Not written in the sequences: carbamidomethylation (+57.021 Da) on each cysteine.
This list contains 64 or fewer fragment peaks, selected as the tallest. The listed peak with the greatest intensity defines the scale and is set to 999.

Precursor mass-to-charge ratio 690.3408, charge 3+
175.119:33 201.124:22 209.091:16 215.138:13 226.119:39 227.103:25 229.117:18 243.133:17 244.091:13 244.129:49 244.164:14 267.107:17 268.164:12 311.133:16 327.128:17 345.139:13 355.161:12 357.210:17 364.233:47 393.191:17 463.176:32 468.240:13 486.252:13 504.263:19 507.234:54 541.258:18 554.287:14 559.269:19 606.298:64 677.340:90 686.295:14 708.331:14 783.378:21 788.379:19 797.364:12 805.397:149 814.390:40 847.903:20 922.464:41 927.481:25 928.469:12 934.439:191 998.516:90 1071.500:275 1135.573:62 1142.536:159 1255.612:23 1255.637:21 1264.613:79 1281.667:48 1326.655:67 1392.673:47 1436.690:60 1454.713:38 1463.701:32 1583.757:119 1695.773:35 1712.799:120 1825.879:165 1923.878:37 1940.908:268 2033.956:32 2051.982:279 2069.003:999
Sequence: KDLEEQALAHEQAVNSMR
Probability: 99%
Not ruled out: none
Intensity explained: 83%
Bond coverage: 16 of 17
Protein: Myosin motor domain-containing protein (NEMVEDRAFT_v1g60683, A7RUF8)
Location: 458-475
Protein's organism: Nematostella vectensis
Neutral mass: 2068.001 Da
Order taken from the database: S16-M17
Peak identities:
  175.12 y1
  393.19 y3
  507.23 y4
  606.30 y5
  677.34 y6
  805.40 y7
  934.44 y8
  1071.50 y9
  1142.54 y10
  1255.61 y11
  1326.66 y12
  1454.71 y13
  1583.76 y14
  1712.80 y15
  1825.88 y16
  1940.91 y17
  244.13 b2
  357.21 b3
  486.25 b4
  814.39 b7
  927.48 b8
  998.52 b9
  1135.57 b10
  1264.61 b11
  1392.67 b12
  1463.70 b13
  1436.69 y13-H2O
  783.38 y14-H2O²⁺
  1695.77 y15-NH3
  847.90 y15-H2O²⁺
  1923.88 y17-NH3
  226.12 b2-H2O
  227.10 b2-NH3
  468.24 b4-H2O
  797.36 b7-NH3
  2069.00 parent
  201.12 internal DL-CO
  215.14 internal LE-CO
  229.12 internal DL
  243.13 internal LE
  267.11 internal HE

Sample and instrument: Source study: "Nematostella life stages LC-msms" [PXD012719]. The sample originates from Nematostella vectensis. Cleaved with trypsin. The instrument used was Q Exactive. Fragment peaks have been charge-reduced to 1+ wherever their charge could be determined.